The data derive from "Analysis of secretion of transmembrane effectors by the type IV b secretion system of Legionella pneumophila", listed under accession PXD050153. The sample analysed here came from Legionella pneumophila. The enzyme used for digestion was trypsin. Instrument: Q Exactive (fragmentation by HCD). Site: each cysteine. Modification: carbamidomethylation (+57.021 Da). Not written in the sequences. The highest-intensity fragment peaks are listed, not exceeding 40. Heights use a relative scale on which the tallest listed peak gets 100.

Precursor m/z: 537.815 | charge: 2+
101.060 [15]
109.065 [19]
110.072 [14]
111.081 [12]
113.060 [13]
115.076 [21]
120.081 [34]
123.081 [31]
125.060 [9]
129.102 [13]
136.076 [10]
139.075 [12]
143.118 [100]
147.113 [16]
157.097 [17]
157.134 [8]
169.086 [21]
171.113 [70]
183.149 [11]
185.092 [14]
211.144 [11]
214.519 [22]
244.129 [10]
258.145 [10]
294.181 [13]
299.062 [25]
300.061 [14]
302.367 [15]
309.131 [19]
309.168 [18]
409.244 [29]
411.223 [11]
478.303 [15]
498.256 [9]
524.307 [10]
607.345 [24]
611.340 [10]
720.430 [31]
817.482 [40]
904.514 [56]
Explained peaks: 147.113 (y1), 294.181 (y2), 478.303 (y4), 607.345 (y5), 720.430 (y6), 817.482 (y7), 409.244 (y7²⁺), 904.514 (y8), 171.113 (b2), 258.145 (b3), 129.102 (y1-H2O), 143.118 (a2), 157.097 (internal SP-CO), 183.149 (internal PL-CO), 185.092 (internal SP), 211.144 (internal PL), 411.223 (internal PLEA), 524.307 (internal PLEAL), 120.081 (imm(F))
Rank 1: AVSPLEALFK
Conf.: 99%
Modifications: none
Chemical formula: C51H83N11O14
Calculated monoisotopic mass: 1073.6121 Da
Bonds covered: 7 of 9
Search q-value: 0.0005
Precursor neutral mass: 1073.615 Da
Termini: one end was not made by the enzyme
Residues the ladder does not order: A1-V2, A7-L8